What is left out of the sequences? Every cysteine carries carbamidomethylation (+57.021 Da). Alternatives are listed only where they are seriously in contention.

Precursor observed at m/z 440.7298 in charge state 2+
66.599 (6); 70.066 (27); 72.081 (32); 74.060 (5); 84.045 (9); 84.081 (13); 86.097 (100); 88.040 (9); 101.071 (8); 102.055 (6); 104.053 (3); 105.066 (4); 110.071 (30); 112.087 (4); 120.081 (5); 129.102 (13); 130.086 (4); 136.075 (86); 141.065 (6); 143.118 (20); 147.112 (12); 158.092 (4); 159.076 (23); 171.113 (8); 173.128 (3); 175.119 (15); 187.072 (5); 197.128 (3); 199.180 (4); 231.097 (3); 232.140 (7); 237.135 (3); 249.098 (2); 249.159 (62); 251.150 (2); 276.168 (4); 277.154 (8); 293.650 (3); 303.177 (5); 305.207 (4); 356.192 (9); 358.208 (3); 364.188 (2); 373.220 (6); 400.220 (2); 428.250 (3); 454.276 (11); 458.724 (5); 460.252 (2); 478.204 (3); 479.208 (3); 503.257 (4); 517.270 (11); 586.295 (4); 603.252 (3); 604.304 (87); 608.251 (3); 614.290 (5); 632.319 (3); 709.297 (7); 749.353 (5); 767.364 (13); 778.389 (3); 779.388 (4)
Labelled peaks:
* 70.066 = imm P
* 74.060 = imm T
* 86.097 = imm L/I
* 112.087 = imm R-NH3
* 136.075 = imm Y
* 158.092 = y(1)-NH3
* 175.119 = y(1)
* 249.159 = a(2)
* 276.168 = y(2)
* 277.154 = b(2)
* 293.650 = y(6)-H2O++
* 356.192 = y(3)-NH3
* 364.188 = b(3)
* 373.220 = y(3)
* 460.252 = y(4)
* 517.270 = y(5)
* 586.295 = y(6)-H2O
* 604.304 = y(6)
* 749.353 = y(7)-H2O
* 767.364 = y(7)
Rank 1: LYSGSPTR
ID confidence: 99%
Modifications: none
Elemental formula: C38H61N11O13
Monoisotopic mass: 879.4450 Da
From protein: GATOR2 complex protein WDR59 (Wdr59, Q8C0M0)
Neutral mass: 879.445 Da

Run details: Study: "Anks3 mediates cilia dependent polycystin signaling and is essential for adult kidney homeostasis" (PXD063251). Sampled organism(s): Mus musculus. Experimental condition: strain: Pkd1 flox/flox; Pax8rtTA; TetOCre; material: primary kidney cell culture; extract: anti-Anks3 immunoprecipitate, 75 kDa gel band. Enzymatic digestion was performed using trypsin. Mass spectrometer used: Q Exactive Plus.